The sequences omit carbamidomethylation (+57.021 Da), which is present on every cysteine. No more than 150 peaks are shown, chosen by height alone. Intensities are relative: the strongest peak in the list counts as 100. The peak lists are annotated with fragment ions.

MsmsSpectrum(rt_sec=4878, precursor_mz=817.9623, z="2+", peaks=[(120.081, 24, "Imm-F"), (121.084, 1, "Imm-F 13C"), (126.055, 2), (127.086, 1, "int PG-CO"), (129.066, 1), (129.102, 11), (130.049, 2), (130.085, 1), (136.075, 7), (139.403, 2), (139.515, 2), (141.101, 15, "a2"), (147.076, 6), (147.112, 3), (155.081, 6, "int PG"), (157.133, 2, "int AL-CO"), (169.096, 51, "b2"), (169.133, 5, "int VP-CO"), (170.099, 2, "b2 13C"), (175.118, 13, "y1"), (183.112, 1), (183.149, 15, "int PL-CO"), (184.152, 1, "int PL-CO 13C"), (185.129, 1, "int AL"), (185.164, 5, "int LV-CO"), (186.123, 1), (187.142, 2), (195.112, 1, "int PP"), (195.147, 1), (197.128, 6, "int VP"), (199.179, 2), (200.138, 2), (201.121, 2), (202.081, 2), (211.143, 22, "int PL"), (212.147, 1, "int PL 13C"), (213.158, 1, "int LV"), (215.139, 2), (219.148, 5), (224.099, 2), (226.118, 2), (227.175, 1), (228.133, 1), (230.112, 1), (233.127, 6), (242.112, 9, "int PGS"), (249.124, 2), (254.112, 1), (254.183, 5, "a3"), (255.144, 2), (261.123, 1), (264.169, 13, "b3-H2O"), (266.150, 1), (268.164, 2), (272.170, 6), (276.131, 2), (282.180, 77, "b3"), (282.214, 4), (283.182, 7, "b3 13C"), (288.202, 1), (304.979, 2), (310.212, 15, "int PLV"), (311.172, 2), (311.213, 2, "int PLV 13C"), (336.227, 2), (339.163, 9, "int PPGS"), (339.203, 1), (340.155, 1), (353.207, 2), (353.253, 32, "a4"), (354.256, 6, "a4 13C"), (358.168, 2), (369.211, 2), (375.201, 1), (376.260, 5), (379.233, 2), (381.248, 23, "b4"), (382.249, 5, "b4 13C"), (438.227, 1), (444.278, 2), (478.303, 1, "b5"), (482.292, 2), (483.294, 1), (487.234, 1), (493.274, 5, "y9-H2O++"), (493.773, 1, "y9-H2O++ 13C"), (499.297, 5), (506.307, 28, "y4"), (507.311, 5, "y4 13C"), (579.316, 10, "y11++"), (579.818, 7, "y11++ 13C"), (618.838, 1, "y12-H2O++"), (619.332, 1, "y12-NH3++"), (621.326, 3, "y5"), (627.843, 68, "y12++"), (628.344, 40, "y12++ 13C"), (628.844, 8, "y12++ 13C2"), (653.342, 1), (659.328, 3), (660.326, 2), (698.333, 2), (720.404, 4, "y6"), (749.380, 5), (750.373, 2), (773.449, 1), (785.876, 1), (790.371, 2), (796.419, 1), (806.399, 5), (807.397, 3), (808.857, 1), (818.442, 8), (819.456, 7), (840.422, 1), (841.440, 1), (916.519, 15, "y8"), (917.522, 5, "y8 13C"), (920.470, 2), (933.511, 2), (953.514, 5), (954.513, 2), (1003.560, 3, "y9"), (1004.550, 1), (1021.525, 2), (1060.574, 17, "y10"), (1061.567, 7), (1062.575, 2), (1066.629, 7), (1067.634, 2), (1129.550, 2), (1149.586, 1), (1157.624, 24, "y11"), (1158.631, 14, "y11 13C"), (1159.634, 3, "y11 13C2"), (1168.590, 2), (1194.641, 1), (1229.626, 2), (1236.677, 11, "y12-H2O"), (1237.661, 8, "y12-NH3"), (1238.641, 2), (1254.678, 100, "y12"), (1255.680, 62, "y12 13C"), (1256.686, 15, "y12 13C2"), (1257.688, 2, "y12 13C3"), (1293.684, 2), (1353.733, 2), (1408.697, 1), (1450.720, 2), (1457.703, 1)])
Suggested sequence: APLVPPGSPVVN[Deamidated]ALFR
Conf.: 99%
Runners-up: none in contention
Modified residues: deamidation on N12
Calculated monoisotopic mass: 1633.9192 Da
Mass error: -5.6 ppm
Bonds covered: 11 of 15
Taxon: Mus musculus
Stretches of unproven order: A1-P2, P9-V10, A13-F15

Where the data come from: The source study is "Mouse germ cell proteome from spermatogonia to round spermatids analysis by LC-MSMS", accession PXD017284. Organism: Mus musculus. Recorded for this sample: material: male germ cells; fraction: fraction 5. Digestion was done with trypsin. Instrument: Q Exactive HF, HCD.